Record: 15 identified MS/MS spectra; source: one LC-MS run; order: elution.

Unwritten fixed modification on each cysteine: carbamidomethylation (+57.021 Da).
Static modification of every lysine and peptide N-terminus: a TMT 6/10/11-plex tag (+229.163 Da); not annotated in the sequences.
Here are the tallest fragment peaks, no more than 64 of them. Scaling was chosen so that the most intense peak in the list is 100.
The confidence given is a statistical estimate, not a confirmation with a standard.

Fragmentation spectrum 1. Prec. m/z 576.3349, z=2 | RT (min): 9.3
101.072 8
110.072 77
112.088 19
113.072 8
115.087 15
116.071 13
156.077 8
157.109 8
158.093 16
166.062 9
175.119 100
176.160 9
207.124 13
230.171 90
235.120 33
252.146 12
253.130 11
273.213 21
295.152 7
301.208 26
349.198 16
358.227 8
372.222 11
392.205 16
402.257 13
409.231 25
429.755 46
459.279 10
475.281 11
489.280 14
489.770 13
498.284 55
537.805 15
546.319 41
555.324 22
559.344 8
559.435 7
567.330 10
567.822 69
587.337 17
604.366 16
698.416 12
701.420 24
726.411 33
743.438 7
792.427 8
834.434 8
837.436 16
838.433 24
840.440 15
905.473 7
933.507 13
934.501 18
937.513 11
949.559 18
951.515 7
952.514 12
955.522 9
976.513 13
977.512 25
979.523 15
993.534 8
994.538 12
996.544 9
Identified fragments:
imm(Q): 101.072
imm(H): 110.072
imm(R-NH3): 112.088
y1-H2O: 157.109
y1-NH3: 158.093
y1: 175.119
cleaved tag: 230.171
a1: 273.213
y2-NH3: 295.152
b1: 301.208
b5²⁺: 372.222
y3-NH3: 392.205
b2: 402.257
y3: 409.231
b3: 459.279
b7²⁺: 489.280
a4: 559.344
precursor-H2O²⁺: 567.330
precursor-NH3²⁺: 567.822
b4: 587.337
b5-NH3: 726.411
b5: 743.438
y7-NH3: 834.434
Sequence: ATGQRPHR, probability 99%
Molecular formula: C45[13C]4H83N18[15N]O13
Precursor error: +2.6 ppm
Bonds covered: 6 of 7
From protein: Tryptophan--tRNA ligase, cytoplasmic (Wars1, P32921)
Position in protein: 127-134

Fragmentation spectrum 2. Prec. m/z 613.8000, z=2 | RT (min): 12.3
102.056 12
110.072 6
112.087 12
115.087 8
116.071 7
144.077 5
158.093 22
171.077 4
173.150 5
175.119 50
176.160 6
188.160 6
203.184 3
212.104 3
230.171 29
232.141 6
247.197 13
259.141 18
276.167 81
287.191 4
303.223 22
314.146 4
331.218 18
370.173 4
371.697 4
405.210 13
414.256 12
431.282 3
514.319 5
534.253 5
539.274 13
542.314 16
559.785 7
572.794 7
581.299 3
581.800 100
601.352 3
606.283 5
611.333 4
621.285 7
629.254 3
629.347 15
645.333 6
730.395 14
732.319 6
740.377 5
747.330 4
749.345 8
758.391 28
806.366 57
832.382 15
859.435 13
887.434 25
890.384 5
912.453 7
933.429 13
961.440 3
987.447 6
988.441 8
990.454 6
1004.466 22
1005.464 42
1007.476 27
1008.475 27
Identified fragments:
imm(E): 102.056
imm(R-NH3): 112.087
y1-NH3: 158.093
y1: 175.119
cleaved tag: 230.171
y2-NH3: 259.141
y2: 276.167
a1: 303.223
b1: 331.218
y3: 405.210
b2-CH4SO: 414.256
y4: 534.253
b3-CH4SO: 542.314
precursor-CH4SO²⁺: 581.800
y5: 621.285
b4-CH4SO: 629.347
y6-NH3: 732.319
y6: 749.345
b5-CH4SO: 758.391
y7-CH4SO: 832.382
b6-CH4SO: 887.434
b6-H2O: 933.429
Sequence: TM(ox)QSEETR, probability 99%
Molecular formula: C45[13C]4H84N13[15N]O20S
Precursor error: +3.5 ppm
Bonds covered: 7 of 7
From protein: Calcium/calmodulin-dependent protein kinase type II subunit delta (Camk2d, Q6PHZ2)
Position in protein: 446-453

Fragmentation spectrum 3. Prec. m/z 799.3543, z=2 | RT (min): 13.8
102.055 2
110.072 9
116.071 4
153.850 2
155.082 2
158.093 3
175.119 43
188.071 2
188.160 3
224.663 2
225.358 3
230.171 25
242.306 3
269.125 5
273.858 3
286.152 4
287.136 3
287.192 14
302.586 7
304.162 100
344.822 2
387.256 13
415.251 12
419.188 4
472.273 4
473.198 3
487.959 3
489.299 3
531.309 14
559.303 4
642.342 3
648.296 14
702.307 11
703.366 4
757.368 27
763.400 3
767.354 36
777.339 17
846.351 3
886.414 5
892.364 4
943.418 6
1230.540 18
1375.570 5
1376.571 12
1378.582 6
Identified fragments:
imm(E): 102.055
y1-NH3: 158.093
y1: 175.119
cleaved tag: 230.171
y2-H2O: 286.152
y2-NH3: 287.136
b1: 287.192
y2: 304.162
a2: 387.256
b2: 415.251
y3: 419.188
b3: 472.273
y4-NH3: 473.198
a4: 531.309
b4: 559.303
b5-CH4SO: 642.342
y6: 648.296
b6-CH4SO: 757.368
precursor-CH4SO²⁺: 767.354
y7: 777.339
b7-CH4SO: 886.414
y8: 892.364
b11-CH4SO: 1230.540
Sequence: GQGSM(ox)DEGTADER, probability 99%
Molecular formula: C58[13C]4H101N18[15N]O28S
Precursor error: +3.2 ppm
Bonds covered: 10 of 12
From protein: Lysosome membrane protein 2 (Scarb2, O35114)
Position in protein: 460-472

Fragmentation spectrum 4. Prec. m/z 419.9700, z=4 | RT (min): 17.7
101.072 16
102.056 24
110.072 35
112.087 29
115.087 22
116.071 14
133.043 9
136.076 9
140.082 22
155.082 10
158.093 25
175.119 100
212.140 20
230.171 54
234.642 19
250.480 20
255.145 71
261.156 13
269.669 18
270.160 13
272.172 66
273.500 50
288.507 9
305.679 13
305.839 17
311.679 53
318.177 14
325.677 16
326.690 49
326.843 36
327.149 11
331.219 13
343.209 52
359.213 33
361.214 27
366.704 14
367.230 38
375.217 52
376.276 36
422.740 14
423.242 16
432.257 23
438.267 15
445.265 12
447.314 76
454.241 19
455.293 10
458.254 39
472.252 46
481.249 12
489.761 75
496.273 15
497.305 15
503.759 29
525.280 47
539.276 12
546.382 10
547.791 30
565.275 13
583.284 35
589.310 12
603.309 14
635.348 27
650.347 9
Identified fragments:
imm(Q): 101.072
imm(E): 102.056
imm(H): 110.072
imm(R-NH3): 112.087
imm(C(cam)): 133.043
y1-NH3: 158.093
y1: 175.119
cleaved tag: 230.171
b4³⁺: 250.480
y2-NH3: 255.145
y2: 272.172
b3-NH3²⁺: 318.177
b3²⁺: 326.690
a1: 331.219
y3: 343.209
b1: 359.213
b4-NH3²⁺: 366.704
b4²⁺: 375.217
y4-H2O: 454.241
y4: 472.252
b2: 496.273
b6²⁺: 503.759
b7²⁺: 539.276
y5-NH3: 583.284
b8²⁺: 603.309
b3-NH3: 635.348
Sequence: EHRPPCAQEAPR, probability 99%
Molecular formula: C67[13C]4H114N23[15N]O21S
Precursor error: +5.6 ppm
Bonds covered: 10 of 11
From protein: Sequestosome-1 (Sqstm1, Q64337)
Position in protein: 108-119

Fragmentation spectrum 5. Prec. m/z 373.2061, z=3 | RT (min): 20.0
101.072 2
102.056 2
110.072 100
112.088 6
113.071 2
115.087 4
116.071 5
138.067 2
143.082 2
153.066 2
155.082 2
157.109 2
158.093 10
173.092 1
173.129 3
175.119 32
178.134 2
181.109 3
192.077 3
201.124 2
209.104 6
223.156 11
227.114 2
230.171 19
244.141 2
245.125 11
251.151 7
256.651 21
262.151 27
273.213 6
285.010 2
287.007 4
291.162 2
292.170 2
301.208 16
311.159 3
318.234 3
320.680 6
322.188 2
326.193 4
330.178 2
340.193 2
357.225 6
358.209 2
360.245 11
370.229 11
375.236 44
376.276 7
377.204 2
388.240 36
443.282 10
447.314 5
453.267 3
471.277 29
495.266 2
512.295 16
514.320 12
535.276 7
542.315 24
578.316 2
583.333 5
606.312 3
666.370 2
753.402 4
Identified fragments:
imm(H): 110.072
imm(R-NH3): 112.088
y1-H2O: 157.109
y1-NH3: 158.093
IS-CO internal: 173.129
y1: 175.119
AH-CO internal: 181.109
IS internal: 201.124
AH internal: 209.104
HI-CO internal: 223.156
cleaved tag: 230.171
y2-H2O: 244.141
y2-NH3: 245.125
HI internal: 251.151
y4²⁺: 256.651
y2: 262.151
a1: 273.213
y5²⁺: 292.170
b1: 301.208
AHI internal: 322.188
y3-H2O: 357.225
y3-NH3: 358.209
a2: 360.245
b2-H2O: 370.229
y3: 375.236
b2: 388.240
b3-CH4SO: 471.277
y4-NH3: 495.266
y4: 512.295
b3: 535.276
b4-CH4SO: 542.315
a4: 578.316
y5: 583.333
b4: 606.312
y6-CH4SO: 666.370
y7-CH4SO: 753.402
Sequence: ASM(ox)AHISR, probability 99%
Molecular formula: C43[13C]4H81N14[15N]O14S
Precursor error: +4.6 ppm
Bonds covered: 7 of 7
From protein: Obscurin (Obscn, A2AAJ9)
Position in protein: 8343-8350

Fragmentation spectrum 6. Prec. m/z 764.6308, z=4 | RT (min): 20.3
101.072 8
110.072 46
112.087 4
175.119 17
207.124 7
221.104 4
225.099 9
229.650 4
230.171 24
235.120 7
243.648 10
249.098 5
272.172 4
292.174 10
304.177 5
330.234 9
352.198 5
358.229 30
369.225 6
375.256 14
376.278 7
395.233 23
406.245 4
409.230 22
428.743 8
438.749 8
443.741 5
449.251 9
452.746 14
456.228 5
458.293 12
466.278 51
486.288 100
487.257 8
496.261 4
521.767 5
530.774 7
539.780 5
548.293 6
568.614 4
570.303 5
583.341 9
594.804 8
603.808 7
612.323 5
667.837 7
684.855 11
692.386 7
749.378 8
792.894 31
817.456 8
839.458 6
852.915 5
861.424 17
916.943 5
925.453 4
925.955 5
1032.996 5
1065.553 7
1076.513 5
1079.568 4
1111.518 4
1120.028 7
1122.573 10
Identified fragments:
imm(Q): 101.072
imm(H): 110.072
imm(R-NH3): 112.087
y1: 175.119
PH-CO internal: 207.124
HS internal: 225.099
cleaved tag: 230.171
PH internal: 235.120
y2: 272.172
a1: 330.234
y3-NH3: 352.198
b1: 358.229
y3: 369.225
b5²⁺: 409.230
y7²⁺: 428.743
b6-H2O²⁺: 443.741
y4-NH3: 449.251
b6²⁺: 452.746
a2: 458.293
y4: 466.278
b2: 486.288
b7-H2O²⁺: 487.257
b7²⁺: 496.261
b8-H2O²⁺: 530.774
b8²⁺: 539.780
y10²⁺: 570.303
b3: 583.341
b9-H2O²⁺: 594.804
b9²⁺: 603.808
b10²⁺: 667.837
y12²⁺: 684.855
y6-NH3: 692.386
y13²⁺: 749.378
y14²⁺: 792.894
b5: 817.456
y7-NH3: 839.458
y15-NH3²⁺: 852.915
y15²⁺: 861.424
y16-NH3²⁺: 916.943
y16²⁺: 925.453
y16²⁺ isotope: 925.955
y18²⁺: 1032.996
y9-NH3: 1065.553
y19²⁺: 1076.513
y20-NH3²⁺: 1111.518
y20²⁺: 1120.028
y10-NH3: 1122.573
Sequence: QQPPHSSSQQHSETQGPEFSRPPPR, probability 99%
Molecular formula: C127[13C]4H200N41[15N]O43
Precursor error: +2.7 ppm
Bonds covered: 18 of 24
From protein: Ubiquinone biosynthesis protein COQ9, mitochondrial (Coq9, Q8K1Z0)
Position in protein: 52-76

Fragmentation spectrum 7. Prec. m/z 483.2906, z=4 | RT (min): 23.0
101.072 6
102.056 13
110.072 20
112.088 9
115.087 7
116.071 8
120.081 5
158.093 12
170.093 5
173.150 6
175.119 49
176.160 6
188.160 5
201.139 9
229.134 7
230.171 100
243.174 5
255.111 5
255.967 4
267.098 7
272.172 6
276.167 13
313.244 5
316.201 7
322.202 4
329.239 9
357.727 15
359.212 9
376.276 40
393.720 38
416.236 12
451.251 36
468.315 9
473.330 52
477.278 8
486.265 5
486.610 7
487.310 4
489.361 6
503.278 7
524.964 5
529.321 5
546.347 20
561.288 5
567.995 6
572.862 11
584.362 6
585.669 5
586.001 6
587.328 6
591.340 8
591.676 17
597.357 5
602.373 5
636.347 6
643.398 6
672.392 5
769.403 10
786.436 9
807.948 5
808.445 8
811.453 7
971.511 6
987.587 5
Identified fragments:
imm(Q): 101.072
imm(E): 102.056
imm(R-NH3): 112.088
cleaved tag: 230.171
b2²⁺: 243.174
b1: 329.239
y1: 376.276
b5²⁺: 393.720
b2-NH3: 468.315
y2: 473.330
b7²⁺: 486.265
b9³⁺: 486.610
y6²⁺: 572.862
y3-H2O: 584.362
b3-NH3: 597.357
y3: 602.373
GQKE internal: 672.392
b5-NH3: 769.403
b5: 786.436
b7: 971.511
Sequence: VREGDGQKEPK, probability 99%
Molecular formula: C75[13C]12H147N20[15N]3O25
Precursor error: +4.2 ppm
Bonds covered: 7 of 10
From protein: Supervillin (Svil, Q8K4L3)
Position in protein: 942-952

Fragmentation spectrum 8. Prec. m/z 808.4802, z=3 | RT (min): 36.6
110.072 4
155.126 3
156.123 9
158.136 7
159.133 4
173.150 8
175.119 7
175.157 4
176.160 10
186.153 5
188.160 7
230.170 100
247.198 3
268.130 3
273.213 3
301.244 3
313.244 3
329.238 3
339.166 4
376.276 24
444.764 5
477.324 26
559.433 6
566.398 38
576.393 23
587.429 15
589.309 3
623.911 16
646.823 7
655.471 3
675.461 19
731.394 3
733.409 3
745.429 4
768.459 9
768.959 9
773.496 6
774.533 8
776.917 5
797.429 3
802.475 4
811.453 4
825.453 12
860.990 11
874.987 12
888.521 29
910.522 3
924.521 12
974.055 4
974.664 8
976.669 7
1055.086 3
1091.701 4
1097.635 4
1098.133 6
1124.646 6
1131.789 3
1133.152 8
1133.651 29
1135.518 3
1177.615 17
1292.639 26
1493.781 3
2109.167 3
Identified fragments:
cleaved tag: 230.170
y1: 376.276
b4²⁺: 444.764
y2: 477.324
a1: 559.433
y6²⁺: 566.398
y3: 576.393
b1: 587.429
b7²⁺: 589.309
y7²⁺: 623.911
b8²⁺: 646.823
KVVV internal: 655.471
y4: 675.461
y10²⁺: 768.459
y10²⁺ isotope: 768.959
b3: 773.496
y5: 774.533
precursor-H2O³⁺: 802.475
b9²⁺: 825.453
b10²⁺: 874.987
b4: 888.521
b11²⁺: 924.521
b12²⁺: 974.055
y6: 1131.789
b7: 1177.615
b8: 1292.639
Sequence: KGEDSSDDKVVVTK, probability 99%
Molecular formula: C94[13C]16H187N21[15N]4O34
Precursor error: +4.0 ppm
Bonds covered: 10 of 13
From protein: Neurofilament medium polypeptide (Nefm, P08553)
Position in protein: 775-788

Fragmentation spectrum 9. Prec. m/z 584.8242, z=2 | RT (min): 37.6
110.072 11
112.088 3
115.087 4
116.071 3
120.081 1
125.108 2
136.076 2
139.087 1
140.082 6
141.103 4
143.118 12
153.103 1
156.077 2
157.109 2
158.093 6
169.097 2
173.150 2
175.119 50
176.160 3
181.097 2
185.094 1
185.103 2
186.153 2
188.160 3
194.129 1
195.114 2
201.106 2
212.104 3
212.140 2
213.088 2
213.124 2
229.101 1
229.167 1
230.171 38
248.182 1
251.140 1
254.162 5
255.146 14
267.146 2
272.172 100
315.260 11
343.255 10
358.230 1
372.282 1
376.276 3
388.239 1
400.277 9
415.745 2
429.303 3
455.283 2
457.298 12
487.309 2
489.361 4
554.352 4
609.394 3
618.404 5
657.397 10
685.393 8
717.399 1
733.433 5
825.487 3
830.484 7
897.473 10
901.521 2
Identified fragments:
imm(R-NH3): 112.088
y1-H2O: 157.109
y1-NH3: 158.093
y1: 175.119
PD-CO internal: 185.094
PM-CO internal: 201.106
GGP internal: 212.104
PD internal: 213.088
PM internal: 229.101
cleaved tag: 230.171
y2-H2O: 254.162
y2-NH3: 255.146
y2: 272.172
a1: 315.260
b1: 343.255
a2: 372.282
b2: 400.277
a3: 429.303
b3: 457.298
b4: 554.352
a5: 657.397
b5: 685.393
b7: 897.473
Sequence: LGGPMPDPR, probability 99%
Molecular formula: C48[13C]4H86N13[15N]O14S
Precursor error: +5.6 ppm
Bonds covered: 7 of 8
From protein: Leiomodin-3 (Lmod3, E9QA62)
Position in protein: 445-453

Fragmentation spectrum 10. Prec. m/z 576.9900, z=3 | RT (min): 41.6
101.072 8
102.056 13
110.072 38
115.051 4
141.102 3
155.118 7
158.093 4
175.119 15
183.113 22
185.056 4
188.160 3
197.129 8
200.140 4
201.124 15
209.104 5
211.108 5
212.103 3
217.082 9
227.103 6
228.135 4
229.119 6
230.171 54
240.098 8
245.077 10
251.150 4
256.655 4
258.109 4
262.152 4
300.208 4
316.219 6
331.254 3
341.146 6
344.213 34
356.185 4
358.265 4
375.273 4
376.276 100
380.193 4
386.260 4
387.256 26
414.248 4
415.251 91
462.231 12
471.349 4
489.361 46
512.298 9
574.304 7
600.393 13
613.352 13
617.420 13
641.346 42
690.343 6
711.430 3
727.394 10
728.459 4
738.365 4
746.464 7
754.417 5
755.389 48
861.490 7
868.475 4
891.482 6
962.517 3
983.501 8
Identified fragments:
imm(Q): 101.072
imm(E): 102.056
NL-CO internal: 200.140
LD-CO internal: 201.124
DE-CO internal: 217.082
PE internal: 227.103
NL internal: 228.135
LD internal: 229.119
cleaved tag: 230.171
EQ-H2O internal: 240.098
DE internal: 245.077
EQ internal: 258.109
a1: 316.219
PEN internal: 341.146
b1: 344.213
y1-H2O: 358.265
y1: 376.276
a2: 387.256
b2: 415.251
y2-H2O: 471.349
y2: 489.361
y3-NH3: 600.393
a4: 613.352
y3: 617.420
b4: 641.346
a5: 727.394
y4-H2O: 728.459
b5-NH3: 738.365
y4: 746.464
b5: 755.389
y5: 861.490
b6: 868.475
b7: 983.501
Sequence: NAPENLDEQIK, probability 99%
Molecular formula: C69[13C]8H127N17[15N]2O25
Precursor error: +1.3 ppm
Bonds covered: 9 of 10
From protein: Complex I assembly factor ACAD9, mitochondrial (Acad9, Q8JZN5)
Position in protein: 593-603

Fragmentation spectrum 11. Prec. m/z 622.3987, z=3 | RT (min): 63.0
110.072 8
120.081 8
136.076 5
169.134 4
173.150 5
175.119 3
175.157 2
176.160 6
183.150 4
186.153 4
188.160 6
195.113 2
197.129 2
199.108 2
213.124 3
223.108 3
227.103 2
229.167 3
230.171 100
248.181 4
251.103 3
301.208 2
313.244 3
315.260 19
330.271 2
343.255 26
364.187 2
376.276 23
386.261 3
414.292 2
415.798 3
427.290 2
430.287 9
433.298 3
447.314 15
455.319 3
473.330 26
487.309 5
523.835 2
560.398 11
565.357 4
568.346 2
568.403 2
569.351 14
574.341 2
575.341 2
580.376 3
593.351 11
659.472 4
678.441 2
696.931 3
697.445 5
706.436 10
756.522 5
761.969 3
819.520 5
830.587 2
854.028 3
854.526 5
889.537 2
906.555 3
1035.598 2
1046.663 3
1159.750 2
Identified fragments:
imm(Y): 136.076
cleaved tag: 230.171
a1: 315.260
b1: 343.255
SYL internal: 364.187
y1: 376.276
y3²⁺: 415.798
b2: 430.287
y2-H2O: 455.319
y2: 473.330
y5²⁺: 523.835
a3: 565.357
SEK internal: 574.341
b3-H2O: 575.341
y6²⁺: 580.376
b3: 593.351
a4: 678.441
b8²⁺: 696.931
b4: 706.436
y9²⁺: 761.969
b5: 819.520
y3: 830.587
b6: 906.555
b7: 1035.598
y5: 1046.663
y6: 1159.750
Sequence: LSYLLSEKPK, probability 99%
Molecular formula: C79[13C]12H152N15[15N]3O22
Precursor error: +5.4 ppm
Bonds covered: 9 of 9
From protein: FAST kinase domain-containing protein 4 (Tbrg4, Q91YM4)
Position in protein: 105-114

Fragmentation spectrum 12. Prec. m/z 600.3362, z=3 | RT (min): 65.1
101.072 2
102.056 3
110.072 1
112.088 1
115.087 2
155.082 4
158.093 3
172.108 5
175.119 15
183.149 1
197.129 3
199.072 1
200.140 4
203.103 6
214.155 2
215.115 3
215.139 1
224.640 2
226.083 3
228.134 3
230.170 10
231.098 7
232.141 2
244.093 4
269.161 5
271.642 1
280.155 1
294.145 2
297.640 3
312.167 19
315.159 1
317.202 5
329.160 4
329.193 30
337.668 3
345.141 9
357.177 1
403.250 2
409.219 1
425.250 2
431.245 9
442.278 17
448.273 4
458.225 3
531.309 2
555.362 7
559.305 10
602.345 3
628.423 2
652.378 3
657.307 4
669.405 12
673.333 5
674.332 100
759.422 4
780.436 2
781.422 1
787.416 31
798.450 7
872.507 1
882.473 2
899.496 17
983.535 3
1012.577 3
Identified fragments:
imm(Q): 101.072
imm(E): 102.056
imm(R-NH3): 112.088
PG internal: 155.082
y1-NH3: 158.093
y1: 175.119
IT-H2O internal: 197.129
NL-CO internal: 200.140
TE-CO internal: 203.103
y2-NH3: 215.115
IT internal: 215.139
NL internal: 228.134
cleaved tag: 230.170
TE internal: 231.098
y2: 232.141
QD internal: 244.093
y3-NH3: 312.167
b1: 317.202
y3: 329.193
TEN internal: 345.141
QDL internal: 357.177
a2: 403.250
y4-NH3: 425.250
b2: 431.245
y4: 442.278
ITEN internal: 458.225
a3: 531.309
y5: 555.362
b3: 559.305
y6-NH3: 652.378
b4-NH3: 657.307
y6: 669.405
b4: 674.332
a5: 759.422
y7-H2O: 780.436
y7-NH3: 781.422
b5: 787.416
y7: 798.450
y8: 899.496
b7-H2O: 983.535
y9: 1012.577
Sequence: SNQDLITENLLPGR, probability 99%
Molecular formula: C74[13C]4H132N21[15N]O26
Precursor error: +4.4 ppm
Bonds covered: 13 of 13
From protein: Ryanodine receptor 1 (Ryr1, E9PZQ0)
Position in protein: 617-630

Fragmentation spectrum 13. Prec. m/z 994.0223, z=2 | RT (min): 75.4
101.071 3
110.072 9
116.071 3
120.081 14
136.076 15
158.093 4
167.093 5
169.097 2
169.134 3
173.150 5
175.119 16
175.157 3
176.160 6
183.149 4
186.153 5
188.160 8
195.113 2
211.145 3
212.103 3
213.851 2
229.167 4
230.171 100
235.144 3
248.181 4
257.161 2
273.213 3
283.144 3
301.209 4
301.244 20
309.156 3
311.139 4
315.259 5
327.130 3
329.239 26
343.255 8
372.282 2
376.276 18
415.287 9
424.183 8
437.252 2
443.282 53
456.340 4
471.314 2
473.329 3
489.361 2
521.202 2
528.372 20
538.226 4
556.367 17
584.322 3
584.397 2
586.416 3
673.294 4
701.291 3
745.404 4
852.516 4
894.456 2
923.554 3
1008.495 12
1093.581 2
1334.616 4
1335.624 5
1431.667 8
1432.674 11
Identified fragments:
imm(F): 120.081
imm(Y): 136.076
y1-NH3: 158.093
y1: 175.119
LP-CO internal: 183.149
PP internal: 195.113
LP internal: 211.145
PN internal: 212.103
cleaved tag: 230.171
y2-NH3: 257.161
YF-CO internal: 283.144
a1: 301.244
PPN internal: 309.156
YF internal: 311.139
PND internal: 327.130
b1: 329.239
a2: 415.287
PPND internal: 424.183
y3: 437.252
b2: 443.282
a3: 528.372
PPNDN internal: 538.226
b3: 556.367
y4: 584.322
PPNDNY internal: 701.291
y6: 894.456
y7: 1008.495
b8: 1093.581
y10: 1334.616
y10 isotope: 1335.624
y11: 1431.667
y11 isotope: 1432.674
Sequence: VNLPPNDNYFFYVR, probability 99%
Molecular formula: C92[13C]4H136N21[15N]O24
Precursor error: +4.9 ppm
Bonds covered: 9 of 13
From protein: Cardiomyopathy-associated protein 5 (Cmya5, Q70KF4)
Position in protein: 3534-3547

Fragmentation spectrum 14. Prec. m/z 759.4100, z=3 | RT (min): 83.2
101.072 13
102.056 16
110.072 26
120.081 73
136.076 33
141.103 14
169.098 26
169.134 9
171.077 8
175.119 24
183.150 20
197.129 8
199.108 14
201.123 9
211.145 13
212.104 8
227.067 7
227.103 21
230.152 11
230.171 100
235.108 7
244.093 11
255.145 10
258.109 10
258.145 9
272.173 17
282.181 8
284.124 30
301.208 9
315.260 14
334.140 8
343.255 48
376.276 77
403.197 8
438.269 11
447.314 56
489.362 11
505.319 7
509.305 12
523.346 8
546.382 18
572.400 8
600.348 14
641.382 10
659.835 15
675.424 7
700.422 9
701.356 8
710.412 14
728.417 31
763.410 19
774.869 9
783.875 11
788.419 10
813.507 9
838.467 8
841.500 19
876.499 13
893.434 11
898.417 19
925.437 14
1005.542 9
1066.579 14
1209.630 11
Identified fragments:
imm(Q): 101.072
imm(E): 102.056
imm(F): 120.081
imm(Y): 136.076
y1: 175.119
cleaved tag: 230.171
y2-NH3: 255.145
y2: 272.173
PEG internal: 284.124
a1: 315.260
EGF internal: 334.140
b1: 343.255
y5: 600.348
b4: 641.382
a5: 700.422
b5-H2O: 710.412
b5: 728.417
y6: 763.410
a6: 813.507
b6: 841.500
y7: 876.499
y8: 1005.542
y10: 1209.630
Sequence: LPNSSLPEGFELYSQLPR, probability 99%
Molecular formula: C101[13C]4H163N24[15N]O31
Precursor error: +1.3 ppm
Bonds covered: 11 of 17
From protein: RNA polymerase II-associated protein 1 (Rpap1, Q80TE0)
Position in protein: 1371-1388

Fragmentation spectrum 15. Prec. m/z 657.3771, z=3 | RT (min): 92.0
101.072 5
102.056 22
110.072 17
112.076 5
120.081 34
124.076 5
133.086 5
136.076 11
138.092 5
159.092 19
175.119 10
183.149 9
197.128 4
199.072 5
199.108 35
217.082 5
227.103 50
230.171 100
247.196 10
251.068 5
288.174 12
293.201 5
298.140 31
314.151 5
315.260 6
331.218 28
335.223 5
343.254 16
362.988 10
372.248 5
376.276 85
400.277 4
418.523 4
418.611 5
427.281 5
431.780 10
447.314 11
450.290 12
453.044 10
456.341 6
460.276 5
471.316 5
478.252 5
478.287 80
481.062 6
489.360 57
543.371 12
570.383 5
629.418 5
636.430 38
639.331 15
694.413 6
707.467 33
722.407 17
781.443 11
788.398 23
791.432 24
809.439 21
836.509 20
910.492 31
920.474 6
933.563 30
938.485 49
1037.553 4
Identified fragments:
imm(E): 102.056
imm(F): 120.081
VP internal: 197.128
SE-H2O internal: 199.072
PE-CO internal: 199.108
SE internal: 217.082
PE internal: 227.103
cleaved tag: 230.171
PEA internal: 298.140
b1: 331.218
y1: 376.276
a2: 450.290
b2-H2O: 460.276
b2: 478.287
y2: 489.360
y3: 636.430
a4: 694.413
y4: 707.467
b4: 722.407
a5: 781.443
b5-H2O: 791.432
b5: 809.439
y5: 836.509
a6: 910.492
b6-H2O: 920.474
y6: 933.563
b6: 938.485
b7: 1037.553
Sequence: TFPFSEVPEAFLK, probability 99%
Molecular formula: C90[13C]8H146N16[15N]2O24
Precursor error: +6.5 ppm
Bonds covered: 11 of 12
From protein: NAD(P)H oxidoreductase RTN4IP1, mitochondrial (Rtn4ip1, Q924D0)
Position in protein: 369-381

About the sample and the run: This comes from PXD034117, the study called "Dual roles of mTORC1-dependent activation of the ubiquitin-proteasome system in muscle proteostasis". The sample material stems from Mus musculus. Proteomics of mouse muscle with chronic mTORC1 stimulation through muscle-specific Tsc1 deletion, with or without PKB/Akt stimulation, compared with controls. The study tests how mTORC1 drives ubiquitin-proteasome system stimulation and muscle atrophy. Gastrocnemius or tibialis anterior lysed in SDC, trypsin digested, TMT 10-plex labeled, high-pH fractionated into 12 fractions; nanoLC (EASY-nLC 1000, C18, 90 min gradient) on Q Exactive HF, HCD. The proteins underwent trypsin digestion. Which instrument? Q Exactive HF.